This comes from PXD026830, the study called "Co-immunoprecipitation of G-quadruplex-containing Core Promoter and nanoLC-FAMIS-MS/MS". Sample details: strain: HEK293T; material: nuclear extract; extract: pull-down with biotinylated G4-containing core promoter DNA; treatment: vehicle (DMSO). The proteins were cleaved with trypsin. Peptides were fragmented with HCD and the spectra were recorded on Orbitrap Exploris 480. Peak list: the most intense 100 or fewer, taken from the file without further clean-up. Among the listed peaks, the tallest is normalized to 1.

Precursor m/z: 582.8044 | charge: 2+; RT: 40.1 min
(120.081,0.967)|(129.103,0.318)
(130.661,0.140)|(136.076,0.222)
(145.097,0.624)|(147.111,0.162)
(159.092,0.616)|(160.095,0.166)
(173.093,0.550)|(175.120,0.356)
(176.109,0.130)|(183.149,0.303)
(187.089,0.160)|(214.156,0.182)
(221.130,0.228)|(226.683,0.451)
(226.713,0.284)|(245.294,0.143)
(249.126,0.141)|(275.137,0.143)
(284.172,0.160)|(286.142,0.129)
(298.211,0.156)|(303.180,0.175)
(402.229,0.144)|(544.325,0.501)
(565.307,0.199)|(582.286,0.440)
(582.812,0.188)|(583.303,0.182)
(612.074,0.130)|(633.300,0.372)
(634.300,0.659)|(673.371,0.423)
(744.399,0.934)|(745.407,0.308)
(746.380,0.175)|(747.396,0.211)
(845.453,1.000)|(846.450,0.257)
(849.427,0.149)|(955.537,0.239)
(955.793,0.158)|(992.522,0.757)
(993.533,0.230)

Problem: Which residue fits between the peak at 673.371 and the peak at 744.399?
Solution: The peaks are 71.028 apart, matching alanine (A) with residue mass 71.037.

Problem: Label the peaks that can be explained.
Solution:
y1+ 175.12
y2+ 303.18
y4+ 544.33
y5+ 673.37
y6+ 744.40
y7+ 845.45
y8+ 992.52
b2+ 173.09
a2+ 145.10
p++ 582.81
int FT-CO 221.13
int FT 249.13
imm F 120.08
y6+ 13C 745.41
y7+ 13C 846.45
y8+ 13C 993.53

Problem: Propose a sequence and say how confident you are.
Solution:
#1 TAFTAEQLQR (almost certain)

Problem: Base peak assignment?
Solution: The signal at m/z 845.453 corresponds to y7+, namely the last 7 residues (TAEQLQR), charge 1+.

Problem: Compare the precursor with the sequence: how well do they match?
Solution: From the calculated m/z, 582.8040, an error of +0.7 ppm follows.

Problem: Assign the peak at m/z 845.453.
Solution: At m/z 845.453 the ion is y7+, which denotes the last 7 residues (TAEQLQR), charge 1+.

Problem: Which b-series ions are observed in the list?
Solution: b2.